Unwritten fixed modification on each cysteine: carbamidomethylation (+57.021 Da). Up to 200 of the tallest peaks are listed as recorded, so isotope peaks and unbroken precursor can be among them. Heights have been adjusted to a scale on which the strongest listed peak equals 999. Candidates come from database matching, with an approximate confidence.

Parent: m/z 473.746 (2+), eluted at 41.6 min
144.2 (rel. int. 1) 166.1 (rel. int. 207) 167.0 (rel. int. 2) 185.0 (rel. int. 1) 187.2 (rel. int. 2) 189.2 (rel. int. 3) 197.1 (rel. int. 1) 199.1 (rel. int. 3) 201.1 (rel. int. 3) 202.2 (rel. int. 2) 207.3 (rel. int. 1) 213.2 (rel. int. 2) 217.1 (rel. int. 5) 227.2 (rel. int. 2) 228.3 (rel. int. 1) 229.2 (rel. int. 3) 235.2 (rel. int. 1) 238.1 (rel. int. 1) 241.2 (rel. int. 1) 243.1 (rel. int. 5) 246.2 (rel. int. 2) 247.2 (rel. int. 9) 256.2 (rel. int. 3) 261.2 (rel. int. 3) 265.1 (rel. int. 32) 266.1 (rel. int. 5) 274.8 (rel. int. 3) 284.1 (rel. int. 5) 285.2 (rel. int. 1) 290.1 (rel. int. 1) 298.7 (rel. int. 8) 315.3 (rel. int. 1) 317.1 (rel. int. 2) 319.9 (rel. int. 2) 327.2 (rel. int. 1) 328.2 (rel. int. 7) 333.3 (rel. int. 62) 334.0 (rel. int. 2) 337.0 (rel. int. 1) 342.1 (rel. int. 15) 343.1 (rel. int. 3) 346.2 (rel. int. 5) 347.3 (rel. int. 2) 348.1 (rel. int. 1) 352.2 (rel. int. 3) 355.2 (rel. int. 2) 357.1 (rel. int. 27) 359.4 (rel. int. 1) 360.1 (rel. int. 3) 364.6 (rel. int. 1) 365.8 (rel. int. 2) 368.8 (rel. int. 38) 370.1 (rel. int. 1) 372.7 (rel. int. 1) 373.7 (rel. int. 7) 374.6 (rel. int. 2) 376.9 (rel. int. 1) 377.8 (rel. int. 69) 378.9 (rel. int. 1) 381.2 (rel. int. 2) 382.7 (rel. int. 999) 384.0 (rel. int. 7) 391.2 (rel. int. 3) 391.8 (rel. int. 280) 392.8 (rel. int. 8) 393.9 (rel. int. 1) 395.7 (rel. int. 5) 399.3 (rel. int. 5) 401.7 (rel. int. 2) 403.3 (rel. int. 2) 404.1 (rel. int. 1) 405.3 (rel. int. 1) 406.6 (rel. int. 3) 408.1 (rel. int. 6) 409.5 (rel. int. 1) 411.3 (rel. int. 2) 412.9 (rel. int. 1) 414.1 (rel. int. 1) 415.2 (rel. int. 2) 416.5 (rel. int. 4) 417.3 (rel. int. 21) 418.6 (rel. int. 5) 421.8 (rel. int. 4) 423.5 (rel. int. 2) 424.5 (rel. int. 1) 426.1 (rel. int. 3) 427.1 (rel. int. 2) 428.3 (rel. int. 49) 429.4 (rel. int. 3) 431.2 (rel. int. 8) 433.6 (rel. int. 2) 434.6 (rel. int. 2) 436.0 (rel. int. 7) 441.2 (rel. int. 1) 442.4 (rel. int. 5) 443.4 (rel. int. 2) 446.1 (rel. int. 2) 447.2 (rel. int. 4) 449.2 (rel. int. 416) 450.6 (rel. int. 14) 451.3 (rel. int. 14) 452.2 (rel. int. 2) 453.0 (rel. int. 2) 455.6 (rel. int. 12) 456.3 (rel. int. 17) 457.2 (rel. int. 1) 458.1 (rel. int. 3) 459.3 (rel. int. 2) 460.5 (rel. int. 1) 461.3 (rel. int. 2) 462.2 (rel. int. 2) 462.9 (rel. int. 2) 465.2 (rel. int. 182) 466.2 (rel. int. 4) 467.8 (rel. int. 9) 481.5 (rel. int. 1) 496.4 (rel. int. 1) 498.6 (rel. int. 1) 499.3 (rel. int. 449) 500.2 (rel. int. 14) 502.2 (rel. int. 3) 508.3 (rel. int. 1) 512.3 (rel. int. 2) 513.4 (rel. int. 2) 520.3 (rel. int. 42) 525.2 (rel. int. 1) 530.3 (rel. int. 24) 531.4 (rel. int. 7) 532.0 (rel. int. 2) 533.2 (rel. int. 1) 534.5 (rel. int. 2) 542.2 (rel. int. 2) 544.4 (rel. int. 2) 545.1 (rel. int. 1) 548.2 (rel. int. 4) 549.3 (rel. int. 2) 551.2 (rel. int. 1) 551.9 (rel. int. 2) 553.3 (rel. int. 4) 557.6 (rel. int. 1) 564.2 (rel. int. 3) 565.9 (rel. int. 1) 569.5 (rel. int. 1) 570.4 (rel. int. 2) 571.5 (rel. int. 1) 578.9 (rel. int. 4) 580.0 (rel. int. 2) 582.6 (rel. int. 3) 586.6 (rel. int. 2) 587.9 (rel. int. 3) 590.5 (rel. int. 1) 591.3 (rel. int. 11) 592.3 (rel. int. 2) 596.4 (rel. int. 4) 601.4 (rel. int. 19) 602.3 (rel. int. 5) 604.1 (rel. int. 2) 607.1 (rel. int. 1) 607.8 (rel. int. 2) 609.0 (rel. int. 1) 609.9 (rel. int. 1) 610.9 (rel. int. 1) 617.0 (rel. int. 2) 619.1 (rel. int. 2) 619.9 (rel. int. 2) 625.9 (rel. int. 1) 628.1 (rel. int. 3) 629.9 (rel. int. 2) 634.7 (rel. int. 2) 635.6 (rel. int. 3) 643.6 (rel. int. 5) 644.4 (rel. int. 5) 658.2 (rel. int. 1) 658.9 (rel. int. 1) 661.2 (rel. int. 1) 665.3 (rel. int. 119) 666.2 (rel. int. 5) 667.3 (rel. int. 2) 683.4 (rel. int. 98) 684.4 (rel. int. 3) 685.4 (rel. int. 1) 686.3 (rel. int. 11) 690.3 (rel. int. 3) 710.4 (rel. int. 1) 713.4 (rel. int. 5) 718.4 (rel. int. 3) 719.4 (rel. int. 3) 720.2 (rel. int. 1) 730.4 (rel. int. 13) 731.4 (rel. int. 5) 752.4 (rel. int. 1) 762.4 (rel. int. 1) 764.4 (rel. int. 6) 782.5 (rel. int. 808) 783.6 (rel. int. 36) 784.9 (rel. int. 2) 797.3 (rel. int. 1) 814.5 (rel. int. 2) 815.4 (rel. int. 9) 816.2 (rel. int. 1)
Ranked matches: {"DTEALREL": "probable"}
Modified residues: none
Formula: C39H67N11O16
Monoisotopic mass: 945.4767 Da
Backbone bonds with an ion: 0 of 7
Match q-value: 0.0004
Protein's organism: Homo sapiens
Observed mass: 945.477 Da
Order not shown by the fragments: D1-L8
Annotated peaks: none made

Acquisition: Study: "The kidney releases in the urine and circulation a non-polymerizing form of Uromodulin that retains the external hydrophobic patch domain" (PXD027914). The biological source of the sample is Homo sapiens. The sample: method: Orbitrap Fusion Lumos, chymotrypsin digest, CID. Protease: chymotrypsin. Fragmentation | CID. MS2 resolution: low (0.5 m/z tolerance).